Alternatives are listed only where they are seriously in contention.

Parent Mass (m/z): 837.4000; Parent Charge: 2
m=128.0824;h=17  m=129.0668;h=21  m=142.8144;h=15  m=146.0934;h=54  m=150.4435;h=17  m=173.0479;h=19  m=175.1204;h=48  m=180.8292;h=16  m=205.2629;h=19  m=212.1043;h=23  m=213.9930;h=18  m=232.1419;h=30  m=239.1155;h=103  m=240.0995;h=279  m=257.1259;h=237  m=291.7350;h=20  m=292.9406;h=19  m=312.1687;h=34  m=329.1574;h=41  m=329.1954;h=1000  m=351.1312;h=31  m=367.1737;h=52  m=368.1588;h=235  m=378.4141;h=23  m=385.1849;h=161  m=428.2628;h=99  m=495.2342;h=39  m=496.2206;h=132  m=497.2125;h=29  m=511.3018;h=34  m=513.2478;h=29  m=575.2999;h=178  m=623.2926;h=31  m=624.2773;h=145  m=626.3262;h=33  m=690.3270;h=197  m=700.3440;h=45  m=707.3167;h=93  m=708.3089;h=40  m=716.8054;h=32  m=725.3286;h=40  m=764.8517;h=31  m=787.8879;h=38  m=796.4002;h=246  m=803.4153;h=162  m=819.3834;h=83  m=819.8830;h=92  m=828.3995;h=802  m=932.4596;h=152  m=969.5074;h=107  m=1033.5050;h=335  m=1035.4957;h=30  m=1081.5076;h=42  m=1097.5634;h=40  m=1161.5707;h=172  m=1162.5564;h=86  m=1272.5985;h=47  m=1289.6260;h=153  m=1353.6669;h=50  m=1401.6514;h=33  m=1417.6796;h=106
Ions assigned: 175.1204 (y1 +R), 232.1419 (y2 +G), 329.1954 (y3 +P), 428.2628 (y4 +V), 575.2999 (y5 +M[Oxidation]), 690.3270 (y6 +D), 803.4153 (y7 +L), 932.4596 (y8 +E), 1033.5050 (y9 +T), 1161.5707 (y10 +Q), 1289.6260 (y11 +Q), 1417.6796 (y12 +Q), 257.1259 (b2 +QQ), 385.1849 (b3 +Q), 513.2478 (b4 +Q), 312.1687 (y3-NH3), 511.3018 (y5-CH4SO), 626.3262 (y6-CH4SO), 969.5074 (y9-CH4SO), 1097.5634 (y10-CH4SO), 1272.5985 (y11-NH3), 700.3440 (y12-H2O 2+), 239.1155 (b2-H2O), 240.0995 (b2-NH3), 367.1737 (b3-H2O), 368.1588 (b3-NH3), 495.2342 (b4-H2O), 496.2206 (b4-NH3), 623.2926 (b5-H2O), 624.2773 (b5-NH3), 725.3286 (b6-NH3), 1081.5076 (b9-H2O), 828.3995 (precursor-H2O 2+)
First choice: QQQQQTELDM[Oxidation]VPGR
Confidence: 99%
Intensity explained: 81%
Backbone bonds with an ion: 12 of 13
Protein match: Aryl hydrocarbon receptor nuclear translocator (ARNT, P27540)
Location: 503-516
Organism: Homo sapiens
Observed mass: 1672.785 Da

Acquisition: Taxon: Homo sapiens. Proteins were digested with trypsin. Frag. method: HCD.